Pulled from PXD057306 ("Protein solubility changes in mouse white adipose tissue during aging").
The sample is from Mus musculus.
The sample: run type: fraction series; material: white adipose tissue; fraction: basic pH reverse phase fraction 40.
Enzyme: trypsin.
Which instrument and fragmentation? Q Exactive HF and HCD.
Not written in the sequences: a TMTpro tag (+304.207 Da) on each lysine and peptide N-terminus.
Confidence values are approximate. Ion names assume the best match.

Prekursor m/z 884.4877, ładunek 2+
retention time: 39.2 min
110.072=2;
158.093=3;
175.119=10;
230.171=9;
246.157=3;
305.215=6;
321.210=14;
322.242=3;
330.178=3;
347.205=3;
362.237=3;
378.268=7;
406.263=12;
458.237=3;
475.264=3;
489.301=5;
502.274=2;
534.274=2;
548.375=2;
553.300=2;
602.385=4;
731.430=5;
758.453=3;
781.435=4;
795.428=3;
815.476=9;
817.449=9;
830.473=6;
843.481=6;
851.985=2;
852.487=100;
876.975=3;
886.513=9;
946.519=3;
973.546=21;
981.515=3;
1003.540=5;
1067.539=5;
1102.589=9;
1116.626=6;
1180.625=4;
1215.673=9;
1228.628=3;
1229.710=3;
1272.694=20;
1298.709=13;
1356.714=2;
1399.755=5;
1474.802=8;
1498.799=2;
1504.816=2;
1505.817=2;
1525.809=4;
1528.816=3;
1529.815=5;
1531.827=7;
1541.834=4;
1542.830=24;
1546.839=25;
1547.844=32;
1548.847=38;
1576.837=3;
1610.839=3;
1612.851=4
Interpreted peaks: y(1)-NH3 at 158.09; y(1) at 175.12; y(2) at 246.16; cleaved tag at 305.22; y(3)-NH3 at 330.18; y(3) at 347.21; a(1) at 378.27; b(1) at 406.26; y(4)-NH3 at 458.24; y(4) at 475.26; b(2)-CH4SO at 489.30; b(2) at 553.30; b(3)-CH4SO at 602.39; b(4)-CH4SO at 731.43; y(7) at 758.45; b(4) at 795.43; y(8) at 815.48; p-CH4SO^2 at 852.49; y(9) at 886.51; b(7)-CH4SO at 946.52; y(10) at 973.55; b(8)-CH4SO at 1003.54; b(8) at 1067.54; y(11) at 1102.59; b(9)-CH4SO at 1116.63; b(9) at 1180.63; y(12) at 1215.67; b(10)-CH4SO at 1229.71; y(13)-CH4SO at 1298.71; b(12)-H2O at 1504.82; b(12)-H2O 13C at 1505.82; b(13)-NH3 at 1576.84
Interpretation: TM(ox)LESAGGLIQTAR
Confidence in the match: 99%
Modifications: oxidation on M2 | Formula: C68[13C]7H131N19[15N]2O25S | Precursor error: +4.9 ppm | Explained intensity: 51% | From protein: Talin-1 (Tln1, P26039) | Protein positions: 1605-1618 | Measured neutral mass: 1766.961 Da